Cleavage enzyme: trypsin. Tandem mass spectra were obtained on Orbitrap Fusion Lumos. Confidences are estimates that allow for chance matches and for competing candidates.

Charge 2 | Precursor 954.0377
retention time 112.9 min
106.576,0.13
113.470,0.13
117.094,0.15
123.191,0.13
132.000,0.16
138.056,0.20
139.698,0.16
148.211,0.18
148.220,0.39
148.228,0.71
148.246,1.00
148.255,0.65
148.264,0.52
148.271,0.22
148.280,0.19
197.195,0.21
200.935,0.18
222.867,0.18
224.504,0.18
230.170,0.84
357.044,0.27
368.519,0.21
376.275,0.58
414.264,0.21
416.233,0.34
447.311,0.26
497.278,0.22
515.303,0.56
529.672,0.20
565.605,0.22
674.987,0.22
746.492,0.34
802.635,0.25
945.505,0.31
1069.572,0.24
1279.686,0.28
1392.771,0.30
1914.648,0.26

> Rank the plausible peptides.
(tmt)-DAVLSTETDVSLAK(tmt), probability 0.99

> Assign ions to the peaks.
230.170 -> whole tag, 376.275 -> y1, 515.303 -> b3, 746.492 -> y5, 416.233 -> b2, 945.505 -> b7, 1392.771 -> y11, 1279.686 -> y10, 447.311 -> y2

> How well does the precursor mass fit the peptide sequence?
Calc. m/z 954.0405, error -2.9 ppm.

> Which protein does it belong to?
Microtubule-associated protein (MAP4, A0ABI8AQJ9), residues 322 to 335.

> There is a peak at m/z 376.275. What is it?
The identity of the m/z 376.275 peak is y1: the last residue (K), charge 1+.